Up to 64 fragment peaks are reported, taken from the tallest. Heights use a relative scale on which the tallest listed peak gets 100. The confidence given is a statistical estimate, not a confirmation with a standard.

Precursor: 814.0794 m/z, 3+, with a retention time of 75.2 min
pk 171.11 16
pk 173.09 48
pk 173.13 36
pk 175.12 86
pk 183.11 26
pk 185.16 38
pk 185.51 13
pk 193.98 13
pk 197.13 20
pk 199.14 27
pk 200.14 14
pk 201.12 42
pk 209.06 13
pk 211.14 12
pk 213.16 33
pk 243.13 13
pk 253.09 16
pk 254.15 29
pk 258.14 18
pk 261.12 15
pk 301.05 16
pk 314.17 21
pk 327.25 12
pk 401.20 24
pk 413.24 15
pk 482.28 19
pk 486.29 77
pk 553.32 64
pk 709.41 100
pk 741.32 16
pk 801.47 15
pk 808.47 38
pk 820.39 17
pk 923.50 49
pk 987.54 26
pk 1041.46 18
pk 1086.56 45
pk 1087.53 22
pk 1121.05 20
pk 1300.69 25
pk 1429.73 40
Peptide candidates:
  VTAEVMGSHVETLYDVGVAGLHR (99%)
PTMs: none; Molecular formula: C106H170N30O34S; Precursor mass error: -2.2 ppm; Cleavages seen: 11 of 22; Protein: PurE domain-containing protein (NITMOv2_0481, A0A0K2G8K9); Residues: 138-160; Neutral mass: 2439.216 Da; Residues whose order the peaks leave open: V1-T2, A3-E4, V5-V10, T12-L13, G17-V18, G20-H22
Explained peaks:
m/z 171.11: int VA
m/z 173.09: int TA
m/z 173.13: a(2)
m/z 175.12: y(1)
m/z 183.11: b(2)-H2O
m/z 201.12: b(2)
m/z 254.15: b(3)-H2O
m/z 401.20: b(4)
m/z 482.28: y(4)
m/z 553.32: y(5)
m/z 709.41: y(7)
m/z 808.47: y(8)
m/z 923.50: y(9)
m/z 1086.56: y(10)
m/z 1300.69: y(12)
m/z 1429.73: y(13)

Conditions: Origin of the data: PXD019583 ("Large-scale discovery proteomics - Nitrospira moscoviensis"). The sample analysed here came from Nitrospira moscoviensis. Sample conditions: run type: fraction series; strain: M-1; genome: NZ_CP011801.1; material: cells; medium: NOB mineral salts medium with nitrite; setting: membrane bioreactor, steady state; extract: soluble protein fraction, high pH reversed-phase fractionated; fraction: high pH fraction 6. Protein cleavage by trypsin. Measured on Q Exactive.